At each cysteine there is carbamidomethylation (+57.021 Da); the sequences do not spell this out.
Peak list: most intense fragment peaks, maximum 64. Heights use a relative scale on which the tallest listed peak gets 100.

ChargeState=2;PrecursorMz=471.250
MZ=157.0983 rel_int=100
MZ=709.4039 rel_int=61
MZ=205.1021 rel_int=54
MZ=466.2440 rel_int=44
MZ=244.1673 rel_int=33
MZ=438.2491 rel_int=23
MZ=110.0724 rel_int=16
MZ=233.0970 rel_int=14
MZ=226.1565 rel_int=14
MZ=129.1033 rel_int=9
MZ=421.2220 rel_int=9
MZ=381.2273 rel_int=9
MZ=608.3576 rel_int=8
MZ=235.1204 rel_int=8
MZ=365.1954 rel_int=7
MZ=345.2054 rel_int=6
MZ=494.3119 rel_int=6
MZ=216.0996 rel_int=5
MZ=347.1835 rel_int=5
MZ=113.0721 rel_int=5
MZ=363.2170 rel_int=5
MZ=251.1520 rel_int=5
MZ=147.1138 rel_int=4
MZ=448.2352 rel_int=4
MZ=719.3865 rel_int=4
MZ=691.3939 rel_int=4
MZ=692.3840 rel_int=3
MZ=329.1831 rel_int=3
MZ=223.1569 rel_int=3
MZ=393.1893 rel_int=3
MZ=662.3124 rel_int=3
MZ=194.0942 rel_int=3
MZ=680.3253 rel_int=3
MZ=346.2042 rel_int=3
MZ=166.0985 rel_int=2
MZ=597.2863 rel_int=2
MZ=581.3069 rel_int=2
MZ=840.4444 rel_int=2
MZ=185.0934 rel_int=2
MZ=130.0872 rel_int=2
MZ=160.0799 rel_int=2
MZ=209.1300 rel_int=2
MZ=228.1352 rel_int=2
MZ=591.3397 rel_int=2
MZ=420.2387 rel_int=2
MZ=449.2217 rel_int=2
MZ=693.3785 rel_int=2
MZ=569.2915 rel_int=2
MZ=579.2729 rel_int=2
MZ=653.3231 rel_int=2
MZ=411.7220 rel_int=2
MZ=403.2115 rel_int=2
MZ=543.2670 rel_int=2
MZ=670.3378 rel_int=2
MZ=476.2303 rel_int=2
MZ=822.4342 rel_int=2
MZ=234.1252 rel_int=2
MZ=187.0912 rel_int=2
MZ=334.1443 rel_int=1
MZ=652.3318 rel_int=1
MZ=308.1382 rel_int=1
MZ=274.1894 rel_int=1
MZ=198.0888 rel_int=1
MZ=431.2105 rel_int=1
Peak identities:
- 147.1138: y1
- 244.1673: y2
- 381.2273: y3
- 494.3119: y4
- 608.3576: y5
- 709.4039: y6
- 840.4444: y7
- 233.0970: b2
- 334.1443: b3
- 129.1033: y1-H2O
- 130.0872: y1-NH3
- 226.1565: y2-H2O
- 363.2170: y3-H2O
- 691.3939: y6-H2O
- 692.3840: y6-NH3
- 346.2042: y6-H2O^2
- 822.4342: y7-H2O
- 411.7220: y7-H2O^2
- 543.2670: b5-H2O
- 680.3253: b6-H2O
- 205.1021: a2
- 198.0888: TN-H2O internal
- 216.0996: TN internal
- 223.1569: LH-CO internal
- 228.1352: NL internal
- 235.1204: HP internal
- 251.1520: LH internal
- 329.1831: TNL internal
- 365.1954: NLH internal
- 466.2440: TNLH internal
- 110.0724: H immonium
Ranked matches:
  TMTNLHPK	99%
Modifications: none | Source protein: tRNA wybutosine-synthesizing protein 3 homolog (TYW3, Q6IPR3) | Protein's organism: Homo sapiens

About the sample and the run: The sample was sourced from Homo sapiens. Tandem mass spectra were obtained by HCD.